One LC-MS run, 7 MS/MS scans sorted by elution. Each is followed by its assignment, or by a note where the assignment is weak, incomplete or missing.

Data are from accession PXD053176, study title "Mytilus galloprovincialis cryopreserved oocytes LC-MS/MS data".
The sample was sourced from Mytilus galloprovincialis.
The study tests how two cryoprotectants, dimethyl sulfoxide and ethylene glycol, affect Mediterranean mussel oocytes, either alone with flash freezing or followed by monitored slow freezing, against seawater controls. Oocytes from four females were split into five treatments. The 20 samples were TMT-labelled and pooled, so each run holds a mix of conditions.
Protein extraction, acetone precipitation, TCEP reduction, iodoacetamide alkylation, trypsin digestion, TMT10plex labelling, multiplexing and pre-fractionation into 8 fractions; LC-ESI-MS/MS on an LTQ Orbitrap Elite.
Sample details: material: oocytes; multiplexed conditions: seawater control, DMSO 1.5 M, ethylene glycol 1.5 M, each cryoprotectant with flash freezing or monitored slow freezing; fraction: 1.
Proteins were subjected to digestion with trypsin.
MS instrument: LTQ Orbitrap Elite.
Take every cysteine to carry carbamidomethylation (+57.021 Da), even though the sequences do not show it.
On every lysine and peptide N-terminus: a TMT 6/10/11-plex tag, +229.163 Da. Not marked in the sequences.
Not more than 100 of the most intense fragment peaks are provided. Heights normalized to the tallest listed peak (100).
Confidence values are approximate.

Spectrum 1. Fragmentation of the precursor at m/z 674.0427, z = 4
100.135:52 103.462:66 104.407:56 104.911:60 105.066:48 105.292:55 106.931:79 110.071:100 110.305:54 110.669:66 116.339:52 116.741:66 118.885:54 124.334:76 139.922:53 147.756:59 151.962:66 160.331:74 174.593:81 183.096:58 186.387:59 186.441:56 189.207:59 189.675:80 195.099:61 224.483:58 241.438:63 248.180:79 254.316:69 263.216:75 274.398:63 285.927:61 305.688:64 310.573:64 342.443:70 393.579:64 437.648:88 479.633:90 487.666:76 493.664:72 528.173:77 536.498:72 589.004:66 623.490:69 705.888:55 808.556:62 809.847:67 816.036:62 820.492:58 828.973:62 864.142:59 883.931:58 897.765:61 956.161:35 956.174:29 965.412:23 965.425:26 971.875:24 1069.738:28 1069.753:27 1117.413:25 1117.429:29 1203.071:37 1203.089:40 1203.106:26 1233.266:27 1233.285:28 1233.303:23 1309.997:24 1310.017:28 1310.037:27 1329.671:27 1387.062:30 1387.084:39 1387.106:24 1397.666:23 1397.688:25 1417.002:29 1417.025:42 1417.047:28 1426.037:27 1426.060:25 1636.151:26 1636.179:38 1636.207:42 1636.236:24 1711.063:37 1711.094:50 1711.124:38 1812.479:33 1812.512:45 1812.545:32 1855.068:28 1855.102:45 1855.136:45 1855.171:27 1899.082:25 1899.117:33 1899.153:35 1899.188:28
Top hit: not identified

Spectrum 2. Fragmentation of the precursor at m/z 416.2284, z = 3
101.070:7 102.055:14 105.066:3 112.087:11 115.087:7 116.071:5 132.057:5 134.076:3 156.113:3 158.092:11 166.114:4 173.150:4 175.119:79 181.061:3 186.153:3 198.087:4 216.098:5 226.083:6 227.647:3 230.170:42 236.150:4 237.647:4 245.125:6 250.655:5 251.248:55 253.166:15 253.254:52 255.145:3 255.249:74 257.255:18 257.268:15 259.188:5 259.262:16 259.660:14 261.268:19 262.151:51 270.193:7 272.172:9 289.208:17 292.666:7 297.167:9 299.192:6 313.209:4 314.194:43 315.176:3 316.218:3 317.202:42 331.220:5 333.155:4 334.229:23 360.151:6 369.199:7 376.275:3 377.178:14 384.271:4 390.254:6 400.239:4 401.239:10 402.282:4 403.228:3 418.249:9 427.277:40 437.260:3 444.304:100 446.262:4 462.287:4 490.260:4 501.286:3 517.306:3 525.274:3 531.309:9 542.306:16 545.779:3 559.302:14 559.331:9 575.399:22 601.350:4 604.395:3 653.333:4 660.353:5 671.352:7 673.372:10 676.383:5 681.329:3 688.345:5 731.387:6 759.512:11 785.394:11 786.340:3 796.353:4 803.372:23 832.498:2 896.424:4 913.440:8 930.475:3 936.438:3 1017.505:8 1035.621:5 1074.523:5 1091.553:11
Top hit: SQNEDIRR
Estimated probability: 0.90
Interpreted peaks: 101.070 = imm. Q, 102.055 = imm. E, 112.087 = imm. R-NH3, 158.092 = y(1)-NH3, 166.114 = y(2)++, 175.119 = y(1), 230.170 = intact tag, 289.208 = a(1), 313.209 = y(2)-H2O, 314.194 = y(2)-NH3, 317.202 = b(1), 331.220 = y(2), 427.277 = y(3)-NH3, 444.304 = y(3), 531.309 = a(3), 542.306 = y(4)-NH3, 559.302 = b(3), 559.331 = y(4), 660.353 = a(4), 671.352 = y(5)-NH3, 688.345 = b(4), 785.394 = y(6)-NH3, 786.340 = b(5)-NH3, 803.372 = b(5), 913.440 = y(7)-NH3, 930.475 = y(7)

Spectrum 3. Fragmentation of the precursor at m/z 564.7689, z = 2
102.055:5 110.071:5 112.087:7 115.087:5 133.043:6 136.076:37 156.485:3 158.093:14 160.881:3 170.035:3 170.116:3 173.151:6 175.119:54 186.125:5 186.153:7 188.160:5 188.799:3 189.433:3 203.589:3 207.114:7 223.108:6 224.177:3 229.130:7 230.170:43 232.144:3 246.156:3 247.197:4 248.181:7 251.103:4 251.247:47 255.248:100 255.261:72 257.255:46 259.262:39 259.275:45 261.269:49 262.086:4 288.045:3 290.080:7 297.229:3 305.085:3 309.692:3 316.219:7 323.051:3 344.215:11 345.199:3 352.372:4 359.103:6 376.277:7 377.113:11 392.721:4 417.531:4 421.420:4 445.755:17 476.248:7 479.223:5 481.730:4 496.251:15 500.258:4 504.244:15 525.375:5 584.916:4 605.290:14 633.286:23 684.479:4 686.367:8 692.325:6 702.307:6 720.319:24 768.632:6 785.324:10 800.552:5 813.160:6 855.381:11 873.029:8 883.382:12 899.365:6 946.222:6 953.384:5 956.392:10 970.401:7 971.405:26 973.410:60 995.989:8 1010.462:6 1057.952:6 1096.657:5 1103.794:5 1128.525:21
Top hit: NCESYAR
Estimated probability: 0.75
Next best: something else (0.25)
Interpreted peaks: 102.055 = imm. E, 112.087 = imm. R-NH3, 133.043 = imm. C(cam), 136.076 = imm. Y, 158.093 = y(1)-NH3, 175.119 = y(1), 229.130 = y(2)-NH3, 230.170 = intact tag, 246.156 = y(2), 316.219 = a(1), 344.215 = b(1), 359.103 = CES-H2O internal, 377.113 = CES internal, 476.248 = a(2), 479.223 = y(4)-NH3, 496.251 = y(4), 504.244 = b(2), 605.290 = a(3), 633.286 = b(3), 692.325 = a(4), 702.307 = b(4)-H2O, 720.319 = b(4), 785.324 = y(6), 855.381 = a(5), 883.382 = b(5), 1128.525 = prec

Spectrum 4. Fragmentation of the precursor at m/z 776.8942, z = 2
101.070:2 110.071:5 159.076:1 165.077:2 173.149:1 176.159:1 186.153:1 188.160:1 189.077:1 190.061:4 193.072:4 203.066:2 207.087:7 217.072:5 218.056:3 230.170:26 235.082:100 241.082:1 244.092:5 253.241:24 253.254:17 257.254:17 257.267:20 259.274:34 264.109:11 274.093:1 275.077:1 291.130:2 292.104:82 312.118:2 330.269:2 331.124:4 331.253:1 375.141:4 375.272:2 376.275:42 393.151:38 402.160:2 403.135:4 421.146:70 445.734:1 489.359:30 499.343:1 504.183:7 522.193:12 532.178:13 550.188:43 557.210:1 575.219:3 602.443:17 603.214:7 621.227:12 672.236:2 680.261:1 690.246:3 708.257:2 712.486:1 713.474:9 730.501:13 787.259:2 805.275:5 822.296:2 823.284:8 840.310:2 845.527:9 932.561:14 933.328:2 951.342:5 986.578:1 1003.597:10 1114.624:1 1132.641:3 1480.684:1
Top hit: unassigned

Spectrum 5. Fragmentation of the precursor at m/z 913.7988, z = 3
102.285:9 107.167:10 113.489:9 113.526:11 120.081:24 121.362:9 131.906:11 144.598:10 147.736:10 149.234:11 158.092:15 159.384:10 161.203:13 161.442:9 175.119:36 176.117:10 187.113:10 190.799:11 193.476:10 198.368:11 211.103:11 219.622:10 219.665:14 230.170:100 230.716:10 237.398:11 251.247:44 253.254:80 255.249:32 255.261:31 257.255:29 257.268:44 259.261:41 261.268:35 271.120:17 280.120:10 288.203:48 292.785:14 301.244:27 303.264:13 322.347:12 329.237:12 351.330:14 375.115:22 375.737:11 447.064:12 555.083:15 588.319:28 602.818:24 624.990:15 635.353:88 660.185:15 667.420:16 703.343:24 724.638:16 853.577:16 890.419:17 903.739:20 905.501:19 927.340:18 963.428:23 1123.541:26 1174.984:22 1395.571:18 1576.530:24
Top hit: no confident match

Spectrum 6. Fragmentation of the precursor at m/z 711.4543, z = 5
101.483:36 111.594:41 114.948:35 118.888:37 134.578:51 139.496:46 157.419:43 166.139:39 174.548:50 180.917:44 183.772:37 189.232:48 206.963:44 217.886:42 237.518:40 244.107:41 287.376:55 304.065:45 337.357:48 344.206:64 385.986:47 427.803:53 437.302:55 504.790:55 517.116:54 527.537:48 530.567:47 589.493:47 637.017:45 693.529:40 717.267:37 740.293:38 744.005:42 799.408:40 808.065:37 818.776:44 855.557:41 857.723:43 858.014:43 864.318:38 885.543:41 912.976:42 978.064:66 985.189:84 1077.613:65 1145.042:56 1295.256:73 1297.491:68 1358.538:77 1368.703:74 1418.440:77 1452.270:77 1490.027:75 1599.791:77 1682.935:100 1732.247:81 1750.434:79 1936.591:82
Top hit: IPGKPGKPRPILVKFLRM(ox)ESK
Estimated probability: 0.55
Next best: something else (0.45)
Interpreted peaks: 427.803 = b(4)++, 504.790 = y(6)++

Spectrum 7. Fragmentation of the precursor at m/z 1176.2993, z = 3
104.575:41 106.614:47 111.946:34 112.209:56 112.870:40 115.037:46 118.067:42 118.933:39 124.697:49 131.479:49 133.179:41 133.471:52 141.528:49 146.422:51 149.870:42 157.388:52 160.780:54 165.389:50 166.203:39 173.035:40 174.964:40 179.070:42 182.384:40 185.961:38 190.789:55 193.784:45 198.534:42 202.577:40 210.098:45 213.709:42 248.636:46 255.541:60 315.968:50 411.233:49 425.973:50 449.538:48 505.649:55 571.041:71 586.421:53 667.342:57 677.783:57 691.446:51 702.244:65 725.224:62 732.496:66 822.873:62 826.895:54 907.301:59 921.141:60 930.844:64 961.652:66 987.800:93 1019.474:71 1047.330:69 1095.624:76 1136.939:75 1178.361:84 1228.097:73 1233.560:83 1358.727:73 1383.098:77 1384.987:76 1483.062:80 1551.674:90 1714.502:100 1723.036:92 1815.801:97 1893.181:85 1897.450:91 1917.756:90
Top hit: no peptide assigned